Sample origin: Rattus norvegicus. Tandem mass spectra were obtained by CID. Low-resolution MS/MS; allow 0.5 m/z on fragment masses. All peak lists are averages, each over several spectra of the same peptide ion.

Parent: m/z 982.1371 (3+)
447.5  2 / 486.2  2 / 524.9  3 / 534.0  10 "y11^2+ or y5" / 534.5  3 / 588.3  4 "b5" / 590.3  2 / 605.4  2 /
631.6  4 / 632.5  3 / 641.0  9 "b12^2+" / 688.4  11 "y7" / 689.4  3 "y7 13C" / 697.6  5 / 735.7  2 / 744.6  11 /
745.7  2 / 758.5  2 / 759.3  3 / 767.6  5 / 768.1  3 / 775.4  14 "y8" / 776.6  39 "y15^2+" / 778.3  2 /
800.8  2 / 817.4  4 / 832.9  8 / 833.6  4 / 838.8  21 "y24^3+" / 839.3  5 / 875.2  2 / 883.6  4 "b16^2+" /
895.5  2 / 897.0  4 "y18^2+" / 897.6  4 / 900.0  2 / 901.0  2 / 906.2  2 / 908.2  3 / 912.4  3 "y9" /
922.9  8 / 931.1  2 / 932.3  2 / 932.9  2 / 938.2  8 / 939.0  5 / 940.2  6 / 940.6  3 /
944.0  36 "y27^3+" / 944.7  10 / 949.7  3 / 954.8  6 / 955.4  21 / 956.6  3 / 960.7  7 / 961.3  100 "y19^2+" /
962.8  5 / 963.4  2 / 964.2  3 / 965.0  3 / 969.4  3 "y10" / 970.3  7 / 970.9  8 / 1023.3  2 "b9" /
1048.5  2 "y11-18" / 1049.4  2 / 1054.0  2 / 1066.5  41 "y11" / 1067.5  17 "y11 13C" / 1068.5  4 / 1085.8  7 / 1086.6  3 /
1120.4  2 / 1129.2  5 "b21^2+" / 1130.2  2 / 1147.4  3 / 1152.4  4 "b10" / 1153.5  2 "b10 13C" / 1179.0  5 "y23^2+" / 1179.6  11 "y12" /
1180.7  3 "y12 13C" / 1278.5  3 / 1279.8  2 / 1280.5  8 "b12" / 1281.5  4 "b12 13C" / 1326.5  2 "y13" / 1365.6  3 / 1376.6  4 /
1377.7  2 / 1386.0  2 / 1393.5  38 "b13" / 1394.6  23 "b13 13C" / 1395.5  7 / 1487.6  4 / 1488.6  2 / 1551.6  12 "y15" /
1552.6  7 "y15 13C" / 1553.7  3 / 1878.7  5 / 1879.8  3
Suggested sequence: DNSDRPPLQEGALPQM(ox)LPGHSGPSGTNR - 99%
Modified residues: oxidation on M16 | Formula: C121H194N40O44S | Theoretical neutral mass: 2943.3893 Da | Share of listed intensity explained: 62% | Bond coverage: 14 of 27 | Protein match: Histidine-rich glycoprotein (Hrg, Q99PS8) | Organism: Rattus norvegicus | Order not shown by the fragments: N2-D4, P6-Q9, G11-A12, P14-Q15, G22-R28